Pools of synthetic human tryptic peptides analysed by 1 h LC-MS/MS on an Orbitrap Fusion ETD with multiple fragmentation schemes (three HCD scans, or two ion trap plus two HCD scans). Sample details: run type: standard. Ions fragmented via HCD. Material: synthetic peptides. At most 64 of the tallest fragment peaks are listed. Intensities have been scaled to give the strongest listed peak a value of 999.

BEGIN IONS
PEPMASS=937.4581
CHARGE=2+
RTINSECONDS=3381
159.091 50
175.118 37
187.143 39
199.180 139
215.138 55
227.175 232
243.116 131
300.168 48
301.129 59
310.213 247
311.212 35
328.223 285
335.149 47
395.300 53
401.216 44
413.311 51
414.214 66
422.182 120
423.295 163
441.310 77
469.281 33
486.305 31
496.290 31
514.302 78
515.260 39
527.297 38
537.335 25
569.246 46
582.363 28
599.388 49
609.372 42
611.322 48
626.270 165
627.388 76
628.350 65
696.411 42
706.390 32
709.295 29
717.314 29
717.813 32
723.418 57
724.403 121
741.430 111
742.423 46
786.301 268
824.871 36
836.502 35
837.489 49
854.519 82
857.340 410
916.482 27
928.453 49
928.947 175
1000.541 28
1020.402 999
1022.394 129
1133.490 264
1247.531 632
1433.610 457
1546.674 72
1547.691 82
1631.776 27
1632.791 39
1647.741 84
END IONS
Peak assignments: 1020.402 is y8 | 1247.531 is y10 | 1433.610 is y11 | 857.340 is y7 | 328.223 is b3 | 786.301 is y6 | 1133.490 is y9 | 310.213 is b3-H2O | 227.175 is b2 | 928.947 is precursor-NH3++ | 626.270 is y5 | 423.295 is b4-H2O | 199.180 is a2 | 724.403 is b6-NH3 | 422.182 is y3 | 741.430 is b6 | 1647.741 is y13 | 854.519 is b7 | 514.302 is int. LTLW | 441.310 is b4 | 627.388 is b5 | 414.214 is int. LWN | 301.129 is int. WN | 723.418 is b6-H2O | 215.138 is int. LT | 413.311 is a4 | 159.091 is Imm-W | 599.388 is a5 | 928.453 is precursor-H2O++ | 837.489 is b7-NH3 | 335.149 is y2 | 569.246 is y4 | 401.216 is int. TLW | 609.372 is b5-H2O | 187.143 is int. LT-CO | 515.260 is int. TLWN | 527.297 is int. LWNI | 175.118 is y1 | 836.502 is b7-H2O | 717.813 is y11++ M+1 | 717.314 is y11++ | 1000.541 is b8-NH3
Candidates, best first:
#1 ILTLWNIYAC[Carbamidomethyl]GFSC[Carbamidomethyl]R | 99%
Mods: carbamidomethylation on C10 and carbamidomethylation on C14; Calculated monoisotopic mass: 1872.9015 Da; Share of listed intensity explained: 85%; Bonds covered: 13 of 14; Observed mass: 1872.902 Da